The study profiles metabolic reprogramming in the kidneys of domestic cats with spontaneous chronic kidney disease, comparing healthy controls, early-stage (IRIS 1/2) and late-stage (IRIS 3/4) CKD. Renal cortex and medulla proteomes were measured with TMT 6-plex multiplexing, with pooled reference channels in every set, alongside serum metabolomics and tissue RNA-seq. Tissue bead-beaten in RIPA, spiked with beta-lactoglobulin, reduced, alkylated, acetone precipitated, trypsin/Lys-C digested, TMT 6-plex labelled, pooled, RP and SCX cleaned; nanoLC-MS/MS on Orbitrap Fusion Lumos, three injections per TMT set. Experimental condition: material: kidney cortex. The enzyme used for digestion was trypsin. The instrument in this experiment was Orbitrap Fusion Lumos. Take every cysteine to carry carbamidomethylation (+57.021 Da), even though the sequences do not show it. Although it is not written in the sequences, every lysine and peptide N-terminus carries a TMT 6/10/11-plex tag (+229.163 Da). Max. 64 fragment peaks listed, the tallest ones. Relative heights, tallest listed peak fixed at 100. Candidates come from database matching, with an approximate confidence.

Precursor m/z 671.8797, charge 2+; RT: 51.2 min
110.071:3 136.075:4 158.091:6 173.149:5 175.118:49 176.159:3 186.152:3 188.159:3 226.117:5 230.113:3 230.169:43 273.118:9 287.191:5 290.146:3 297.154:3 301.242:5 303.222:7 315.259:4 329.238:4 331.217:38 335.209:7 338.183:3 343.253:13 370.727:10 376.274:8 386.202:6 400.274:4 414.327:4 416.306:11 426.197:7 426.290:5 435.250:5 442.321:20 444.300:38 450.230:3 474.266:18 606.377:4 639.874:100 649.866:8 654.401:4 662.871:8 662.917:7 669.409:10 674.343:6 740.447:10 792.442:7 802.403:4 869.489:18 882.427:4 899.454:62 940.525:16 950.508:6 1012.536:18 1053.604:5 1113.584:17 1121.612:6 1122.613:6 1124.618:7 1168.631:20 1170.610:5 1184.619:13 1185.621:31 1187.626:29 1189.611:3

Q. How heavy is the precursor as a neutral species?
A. The calculation (m/z − 1.00728) × 2 returns 1341.745 Da.

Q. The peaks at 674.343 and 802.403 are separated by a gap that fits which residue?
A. The gap is 128.060, which matches glutamine (Q), residue mass 128.059.

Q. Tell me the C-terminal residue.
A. Arginine (R)

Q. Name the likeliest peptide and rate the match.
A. TLPQAEALDR, probability 0.99

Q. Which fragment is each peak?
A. y1-NH3 (158.091), y1 (175.118), PQ internal (226.117), intact tag (230.169), y2-NH3 (273.118), y2 (290.146), PQA internal (297.154), a1 (303.222), b1 (331.217), y3-NH3 (386.202), a2 (416.306), PQAE internal (426.197), b2-H2O (426.290), b2 (444.300), y8^2 (450.230), y4 (474.266), parent-H2O^2 (662.871), b4 (669.409), y6 (674.343), b5 (740.447), y7 (802.403), b6 (869.489), y8-NH3 (882.427), y8 (899.454), b7 (940.525), y9 (1012.536), b8 (1053.604), b9 (1168.631)